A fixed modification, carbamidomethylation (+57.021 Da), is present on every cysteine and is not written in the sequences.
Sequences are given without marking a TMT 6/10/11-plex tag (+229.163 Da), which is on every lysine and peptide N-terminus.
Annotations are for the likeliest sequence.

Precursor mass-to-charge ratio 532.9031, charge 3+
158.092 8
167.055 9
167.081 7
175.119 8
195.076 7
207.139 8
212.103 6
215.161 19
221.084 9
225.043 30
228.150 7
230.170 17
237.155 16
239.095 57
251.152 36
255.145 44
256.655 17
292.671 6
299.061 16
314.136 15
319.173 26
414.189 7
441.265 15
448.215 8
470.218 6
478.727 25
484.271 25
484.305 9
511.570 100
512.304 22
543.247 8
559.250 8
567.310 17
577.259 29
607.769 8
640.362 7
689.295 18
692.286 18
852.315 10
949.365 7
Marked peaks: {"175.119": "y1", "319.173": "y3", "448.215": "y4", "577.259": "y5", "692.286": "y6", "852.315": "y7", "949.365": "y8", "251.152": "b2++", "158.092": "y1-NH3", "559.250": "y5-H2O", "484.271": "b2-NH3", "511.570": "prec-CH4SO+++", "230.170": "intact tag"}
Proposed sequence: RDM(ox)PCDEESGR [99%]
Molecular formula: C58[13C]4H102N19[15N]O25S2 | Calculated monoisotopic mass: 1595.6871 Da | Precursor error: +0.2 ppm | From protein: Laminin subunit beta-3 (LAMB3, Q13751) | Location: 440-450 | Species: Homo sapiens | Observed mass: 1595.687 Da

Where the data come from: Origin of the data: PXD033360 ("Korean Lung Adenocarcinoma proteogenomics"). In terms of species, the sample is from Homo sapiens. Digest: trypsin. Instrument used: Q Exactive. Fragmentation used: HCD.